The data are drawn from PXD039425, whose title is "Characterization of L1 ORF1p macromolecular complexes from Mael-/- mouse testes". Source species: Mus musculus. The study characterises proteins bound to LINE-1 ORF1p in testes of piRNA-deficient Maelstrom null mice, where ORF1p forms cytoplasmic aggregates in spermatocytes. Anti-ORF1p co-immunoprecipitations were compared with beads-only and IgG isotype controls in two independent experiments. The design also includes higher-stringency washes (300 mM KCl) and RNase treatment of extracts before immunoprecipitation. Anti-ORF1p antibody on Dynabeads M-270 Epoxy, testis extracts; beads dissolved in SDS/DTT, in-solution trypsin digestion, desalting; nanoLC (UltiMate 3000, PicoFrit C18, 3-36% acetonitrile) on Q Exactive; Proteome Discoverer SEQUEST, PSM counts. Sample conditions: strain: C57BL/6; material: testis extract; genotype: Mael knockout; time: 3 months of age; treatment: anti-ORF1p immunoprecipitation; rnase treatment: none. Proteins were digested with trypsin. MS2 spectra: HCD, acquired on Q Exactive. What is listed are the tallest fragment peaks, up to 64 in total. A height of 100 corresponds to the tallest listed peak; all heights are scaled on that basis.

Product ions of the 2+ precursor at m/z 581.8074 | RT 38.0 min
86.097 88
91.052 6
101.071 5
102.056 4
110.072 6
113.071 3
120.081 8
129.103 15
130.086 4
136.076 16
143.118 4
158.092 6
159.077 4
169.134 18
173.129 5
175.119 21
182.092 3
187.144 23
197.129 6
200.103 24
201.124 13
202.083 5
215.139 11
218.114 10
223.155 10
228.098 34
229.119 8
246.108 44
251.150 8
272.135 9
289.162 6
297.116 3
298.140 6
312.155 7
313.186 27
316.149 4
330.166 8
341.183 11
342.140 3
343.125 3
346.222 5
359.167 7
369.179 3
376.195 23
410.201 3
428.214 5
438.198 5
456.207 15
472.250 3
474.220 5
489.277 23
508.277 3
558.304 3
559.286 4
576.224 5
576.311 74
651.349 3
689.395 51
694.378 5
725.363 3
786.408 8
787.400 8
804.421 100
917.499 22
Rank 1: SGTIDLSISNR
Confidence: very high
PTMs: none
Elemental formula: C47H83N15O19
Calculated monoisotopic mass: 1161.5990 Da
Intensity explained: 76%
Bonds covered: 8 of 10
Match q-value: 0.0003
Marked peaks: y7 (804.421), Imm-L/I (86.097), y5 (576.311), y6 (689.395), b3 (246.108), b3-18 (228.098), internal TI-28 (187.144), y4 (489.277), y3 (376.195), y8 (917.499), y1 (175.119), b5-18 (456.207), internal LS (201.124), b4-18 (341.183), internal TI (215.139), a3 (218.114), y2-17 (272.135), internal ID (229.119), y7-18 (786.408), y7-17 (787.400), internal TID (330.166), y3-17 (359.167), internal TID-18 (312.155), y1-17 (158.092), internal TI-18 (197.129), internal DLS-18 (298.140), y2 (289.162), b5 (474.220), internal LS-28 (173.129), internal SN (202.083), internal DLS (316.149), y5-17 (559.286), internal GT (159.077), y4-17 (472.250), y5-18 (558.304)